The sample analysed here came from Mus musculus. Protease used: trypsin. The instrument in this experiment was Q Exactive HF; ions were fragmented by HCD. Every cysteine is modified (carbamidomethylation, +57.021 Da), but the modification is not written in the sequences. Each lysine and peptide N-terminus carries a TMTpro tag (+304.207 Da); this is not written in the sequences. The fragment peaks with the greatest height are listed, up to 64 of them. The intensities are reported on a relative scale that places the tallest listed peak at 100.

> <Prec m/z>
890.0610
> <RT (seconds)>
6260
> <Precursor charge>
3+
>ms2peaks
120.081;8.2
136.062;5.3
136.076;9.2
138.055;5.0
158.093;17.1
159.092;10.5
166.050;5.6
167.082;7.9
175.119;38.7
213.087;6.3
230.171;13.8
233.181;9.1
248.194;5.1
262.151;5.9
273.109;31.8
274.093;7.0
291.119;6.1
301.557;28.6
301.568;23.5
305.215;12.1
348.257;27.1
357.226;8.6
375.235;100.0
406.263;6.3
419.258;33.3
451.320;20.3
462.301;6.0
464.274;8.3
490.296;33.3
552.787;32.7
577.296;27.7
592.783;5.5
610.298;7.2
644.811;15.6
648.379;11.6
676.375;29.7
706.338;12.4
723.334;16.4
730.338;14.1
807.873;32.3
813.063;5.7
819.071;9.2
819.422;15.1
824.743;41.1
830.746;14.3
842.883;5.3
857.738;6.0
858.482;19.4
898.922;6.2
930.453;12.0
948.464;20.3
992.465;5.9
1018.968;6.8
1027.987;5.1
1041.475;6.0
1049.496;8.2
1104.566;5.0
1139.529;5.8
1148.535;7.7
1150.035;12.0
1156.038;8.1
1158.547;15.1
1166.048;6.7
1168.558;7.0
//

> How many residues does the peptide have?
The peptide is 19 residues long.

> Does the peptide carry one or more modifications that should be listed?
Yes, it has phosphorylation on S5 and phosphorylation on S9.

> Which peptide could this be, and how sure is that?
NAWLS[+79.9663]PNDS[+79.9663]DRELESDLSR
Est. probability: 99%

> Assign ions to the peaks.
158.093 y1-NH3; 159.092 imm. W; 175.119 y1; 262.151 y2; 305.215 cleaved tag; 357.226 y3-H2O; 375.235 y3; 419.258 b1; 462.301 a2; 490.296 b2; 552.787 y9++; 577.296 y5; 610.298 y10++; 644.811 y11-H3PO4++; 648.379 a3; 676.375 b3; 706.338 y6; 807.873 y14-H3PO4++; 819.422 y7; 858.482 b5-H3PO4; 930.453 y8-H2O; 948.464 y8; 1104.566 y9